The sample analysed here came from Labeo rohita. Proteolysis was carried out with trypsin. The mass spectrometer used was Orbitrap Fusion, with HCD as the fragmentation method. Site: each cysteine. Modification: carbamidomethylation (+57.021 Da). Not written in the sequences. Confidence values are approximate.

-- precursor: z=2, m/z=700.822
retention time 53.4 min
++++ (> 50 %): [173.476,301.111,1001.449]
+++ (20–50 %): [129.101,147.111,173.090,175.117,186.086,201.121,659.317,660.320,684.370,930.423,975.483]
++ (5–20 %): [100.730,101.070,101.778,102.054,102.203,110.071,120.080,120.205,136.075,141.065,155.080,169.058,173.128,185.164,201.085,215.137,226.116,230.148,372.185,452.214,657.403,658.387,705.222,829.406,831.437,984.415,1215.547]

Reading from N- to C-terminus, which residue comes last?
K, lysine.

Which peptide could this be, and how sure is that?
ANDVATETFSSMK
How sure: 99%

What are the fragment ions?
102.054 immonium E
120.080 immonium F
129.101 y1-H2O
147.111 y1
169.058 b2-NH3
186.086 b2
301.111 b3
452.214 y4
930.423 y8
1001.449 y9
1215.547 y11

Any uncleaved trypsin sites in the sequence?
None.

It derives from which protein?
Antigen peptide transporter 1 (H4Q32_017174, A0ABQ8LWA4), residues 336 to 348; the same sequence is also encoded elsewhere (other genes: 1).

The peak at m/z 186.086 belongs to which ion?
Identity of m/z 186.086: b2 - the first 2 residues (AN), charge 1+.

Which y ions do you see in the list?
y1, y4, y8, y9 and y11.